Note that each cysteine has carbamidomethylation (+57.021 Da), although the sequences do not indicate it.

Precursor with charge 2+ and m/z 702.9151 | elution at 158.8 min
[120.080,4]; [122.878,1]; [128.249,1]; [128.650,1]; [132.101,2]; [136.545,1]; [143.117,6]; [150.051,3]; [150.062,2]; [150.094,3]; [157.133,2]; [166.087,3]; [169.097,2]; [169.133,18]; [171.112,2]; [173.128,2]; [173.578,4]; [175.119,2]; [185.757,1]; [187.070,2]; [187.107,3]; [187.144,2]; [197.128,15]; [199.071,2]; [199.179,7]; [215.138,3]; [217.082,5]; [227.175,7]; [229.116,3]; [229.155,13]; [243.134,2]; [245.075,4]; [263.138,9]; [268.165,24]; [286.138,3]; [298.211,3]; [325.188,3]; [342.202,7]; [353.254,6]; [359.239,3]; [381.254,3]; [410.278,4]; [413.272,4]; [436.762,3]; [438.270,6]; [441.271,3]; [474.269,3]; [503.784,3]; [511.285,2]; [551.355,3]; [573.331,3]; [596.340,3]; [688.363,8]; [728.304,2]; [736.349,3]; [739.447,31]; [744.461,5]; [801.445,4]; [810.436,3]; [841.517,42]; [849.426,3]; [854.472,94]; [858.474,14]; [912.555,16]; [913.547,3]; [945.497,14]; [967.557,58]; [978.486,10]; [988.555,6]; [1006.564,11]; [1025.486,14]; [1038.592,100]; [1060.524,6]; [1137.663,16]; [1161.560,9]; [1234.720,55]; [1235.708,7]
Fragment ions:
y1 +L: 132.10
y2 +P: 229.16
y7: 739.45
y8 +D: 854.47
y9 +I: 967.56
y10 +A: 1038.59
y11 +V: 1137.66
y12 +P: 1234.72
b2 +GI: 171.11
b3 +P: 268.17
b5 +VA: 438.27
b6 +I: 551.36
y10-17^2: 511.29
a2: 143.12
a5: 410.28
internal-PV-28: 169.13
internal-PV: 197.13
internal-ID: 229.12
internal-IDG: 286.14
Best match: GIPVAIDGRPVTPL [almost certain]
Mods: none
Elemental formula: C64H109N17O18
Intensity explained: 60%
Backbone bonds with an ion: 8 of 13
Measured neutral mass: 1403.816 Da
Specificity: one end was not made by the enzyme
Residues the ladder does not order: G1-I2, G8-T12

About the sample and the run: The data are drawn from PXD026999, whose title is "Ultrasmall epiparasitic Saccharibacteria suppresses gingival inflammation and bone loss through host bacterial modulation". The sample was obtained from Schaalia odontolytica. Sample details: material: cell wall; medium: brain heart infusion (BHI) broth; time: 24 h growth; extract: mutanolysin-released cell wall proteins. The enzyme used for digestion was trypsin. Instrument used: Orbitrap Fusion.